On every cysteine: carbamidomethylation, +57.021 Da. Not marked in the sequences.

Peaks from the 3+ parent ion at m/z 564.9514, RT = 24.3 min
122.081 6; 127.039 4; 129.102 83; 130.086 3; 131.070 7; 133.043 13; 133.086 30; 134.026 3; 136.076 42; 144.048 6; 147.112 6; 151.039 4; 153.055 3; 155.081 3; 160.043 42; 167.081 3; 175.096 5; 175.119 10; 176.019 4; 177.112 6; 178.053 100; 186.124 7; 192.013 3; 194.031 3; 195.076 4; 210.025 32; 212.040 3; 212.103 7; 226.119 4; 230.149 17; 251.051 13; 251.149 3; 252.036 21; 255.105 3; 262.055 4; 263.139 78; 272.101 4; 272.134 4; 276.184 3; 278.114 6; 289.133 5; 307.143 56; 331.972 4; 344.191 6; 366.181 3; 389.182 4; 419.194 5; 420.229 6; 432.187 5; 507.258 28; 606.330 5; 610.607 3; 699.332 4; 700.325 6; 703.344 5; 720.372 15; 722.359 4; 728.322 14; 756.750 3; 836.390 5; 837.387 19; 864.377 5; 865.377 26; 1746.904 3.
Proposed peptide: TKNPNGPTYNVSICK
Est. probability: 0.99
Monoisotopic mass: 1691.8301 Da
Error: +1.3 ppm
Matched intensity: 35%
Bonds covered: 8 of 14
Neutral mass: 1691.832 Da
Fragment assignments: 129.102 [y1-H2O]; 130.086 [y1-NH3]; 133.043 [imm. C(cam)]; 136.076 [imm. Y]; 147.112 [y1]; 230.149 [b2]; 289.133 [y2-H2O]; 307.143 [y2]; 344.191 [b3]; 419.194 [int GPTY]; 420.229 [y3]; 507.258 [y4]; 606.330 [y5]; 703.344 [y6-NH3]; 720.372 [y6]

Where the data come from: The specimen is from Xenopus laevis. Formaldehyde cross-linked oocyte lysate, Sephacryl S400 size-exclusion, immunoprecipitation of void fractions, tryptic digestion, C18 Sep-Pak desalting; 90 min reversed-phase C18 gradient on Agilent 1200 HPLC with Q Exactive Plus. Sample conditions: material: oocyte lysate, cross-linked, size-exclusion void-volume fractions; time: stage II oocyte. The protease used was trypsin.